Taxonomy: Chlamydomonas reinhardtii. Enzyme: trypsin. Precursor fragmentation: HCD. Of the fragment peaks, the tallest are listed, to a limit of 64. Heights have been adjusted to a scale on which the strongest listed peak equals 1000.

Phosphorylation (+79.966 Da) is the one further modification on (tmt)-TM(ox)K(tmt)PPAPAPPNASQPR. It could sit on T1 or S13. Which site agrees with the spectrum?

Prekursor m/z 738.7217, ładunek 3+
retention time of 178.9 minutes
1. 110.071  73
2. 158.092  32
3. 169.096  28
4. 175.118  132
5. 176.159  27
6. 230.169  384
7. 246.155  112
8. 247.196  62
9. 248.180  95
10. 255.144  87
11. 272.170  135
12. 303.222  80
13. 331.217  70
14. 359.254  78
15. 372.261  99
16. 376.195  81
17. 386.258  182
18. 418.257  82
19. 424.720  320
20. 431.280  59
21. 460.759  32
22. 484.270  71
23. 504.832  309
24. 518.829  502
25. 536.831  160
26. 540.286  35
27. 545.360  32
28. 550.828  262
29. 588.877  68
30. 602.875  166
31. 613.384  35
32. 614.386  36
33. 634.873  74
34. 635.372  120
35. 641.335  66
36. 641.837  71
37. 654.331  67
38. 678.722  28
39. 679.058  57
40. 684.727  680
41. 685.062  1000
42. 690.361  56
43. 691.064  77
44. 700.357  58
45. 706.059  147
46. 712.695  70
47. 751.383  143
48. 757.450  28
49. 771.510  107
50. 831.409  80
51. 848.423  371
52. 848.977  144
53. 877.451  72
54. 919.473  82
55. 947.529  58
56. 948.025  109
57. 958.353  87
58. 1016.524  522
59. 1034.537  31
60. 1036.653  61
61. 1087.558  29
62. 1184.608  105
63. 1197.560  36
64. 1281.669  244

The site that agrees with b3^2 at 418.257, b6^2 at 550.828 and b8^2 at 634.873 is S13 and not T1. (tmt)-TM(ox)K(tmt)PPAPAPPNAS(ph)QPR, with S13 as the site.

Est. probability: 99%
Ion assignments: 1016.524 y10-98, 230.169 tag ion, 424.720 y8-98^2, 550.828 b6^2, 1281.669 y13-98, 706.059 p-98^3, 751.383 y7-98, 272.170 y2, 175.118 y1, 771.510 b3-64, 1184.608 y12-98, 255.144 y2-17, 919.473 y9-98, 418.257 b3^2, 376.195 y7-98^2, 303.222 a1, 634.873 b8^2, 641.837 y13-98^2 M+1, 331.217 b1, 654.331 y6-98, 641.335 y13-98^2, 1036.653 b6-64, 540.286 y5-98, 158.092 y1-17, 1087.558 y11-98